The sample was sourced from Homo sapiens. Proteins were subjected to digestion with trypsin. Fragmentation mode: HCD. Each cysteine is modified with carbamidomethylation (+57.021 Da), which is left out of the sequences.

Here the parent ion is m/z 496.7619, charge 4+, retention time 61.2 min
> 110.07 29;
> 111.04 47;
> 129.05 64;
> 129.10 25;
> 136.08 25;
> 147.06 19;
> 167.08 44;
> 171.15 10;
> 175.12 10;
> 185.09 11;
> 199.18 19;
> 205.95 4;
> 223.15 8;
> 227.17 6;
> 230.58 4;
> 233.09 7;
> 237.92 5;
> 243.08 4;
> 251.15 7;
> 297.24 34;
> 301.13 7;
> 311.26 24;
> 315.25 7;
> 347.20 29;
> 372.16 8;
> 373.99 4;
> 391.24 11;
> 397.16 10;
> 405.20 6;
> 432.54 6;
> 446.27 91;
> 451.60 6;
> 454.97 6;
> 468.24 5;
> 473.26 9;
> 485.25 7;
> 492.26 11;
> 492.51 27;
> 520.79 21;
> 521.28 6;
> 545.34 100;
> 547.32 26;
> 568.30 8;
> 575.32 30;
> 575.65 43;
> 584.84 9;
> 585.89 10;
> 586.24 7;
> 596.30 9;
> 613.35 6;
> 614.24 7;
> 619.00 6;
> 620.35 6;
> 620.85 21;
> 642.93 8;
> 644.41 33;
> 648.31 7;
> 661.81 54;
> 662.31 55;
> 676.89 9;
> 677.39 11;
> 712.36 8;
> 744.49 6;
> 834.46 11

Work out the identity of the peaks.
y1 175.12
y3 347.20
y4 446.27
y5 545.34
y6 644.41
y7^2 391.24
y10^2 520.79
y11^2 584.84
y12^2 620.35
y13^2 676.89
y13^3 451.60
y16^3 575.32
y17^3 619.00
b2-18 243.08
b5-18 614.24
b12-18^2 661.81
a2 233.09
precursor-18^4 492.26
precursor-17^4 492.51
internal HL-28 223.15
internal HL 251.15
internal YH 301.13
internal AYH 372.16
internal MGAH 397.16
internal AYHL 485.25
imm H 110.07
imm Y 136.08
y16^3+i 575.65
b12-18^2+i 662.31
y13^2+i 677.39

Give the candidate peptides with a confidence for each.
EMAYHLAKMGAHVVVTAR
Estimated confidence: 99%

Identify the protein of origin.
11-beta-hydroxysteroid dehydrogenase 1 (HSD11B1, P28845), residues 49 to 66.